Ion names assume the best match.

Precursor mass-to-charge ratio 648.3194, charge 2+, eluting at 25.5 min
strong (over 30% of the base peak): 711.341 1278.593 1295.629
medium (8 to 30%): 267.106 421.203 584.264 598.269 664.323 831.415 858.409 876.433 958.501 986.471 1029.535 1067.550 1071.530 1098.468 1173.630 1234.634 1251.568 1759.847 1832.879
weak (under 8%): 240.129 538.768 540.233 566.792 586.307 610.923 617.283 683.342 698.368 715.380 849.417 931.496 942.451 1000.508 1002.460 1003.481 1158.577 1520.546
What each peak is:
1295.629  p
711.341  b6
1029.535  y8
986.471  b8
858.409  b7
598.269  b5
958.501  y7
267.106  b2
421.203  y3-NH3
1158.577  y9
683.342  a6
Top candidate: HEAPYLFQKY [99%]
Mods: none | Chemical formula: C63H86N14O16 | Calculated monoisotopic mass: 1294.6346 Da | From protein: Beta-citrylglutamate synthase B (RIMKLB, Q9ULI2) | Protein positions: 186-195 | Neutral mass: 1294.624 Da

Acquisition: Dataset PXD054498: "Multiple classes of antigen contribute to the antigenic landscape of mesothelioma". Taxonomy: Homo sapiens. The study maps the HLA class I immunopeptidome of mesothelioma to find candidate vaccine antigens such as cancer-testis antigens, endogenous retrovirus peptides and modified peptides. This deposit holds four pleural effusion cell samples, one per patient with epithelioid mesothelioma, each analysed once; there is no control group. Recorded for this sample: material: pleural effusion cells; clinical group: epithelioid malignant pleural mesothelioma; extract: HLA class I peptides (W6/32 immunoprecipitation). The peptides were analyzed without enzymatic digestion. Acquisition was done on Bruker Daltonics timsTOF series.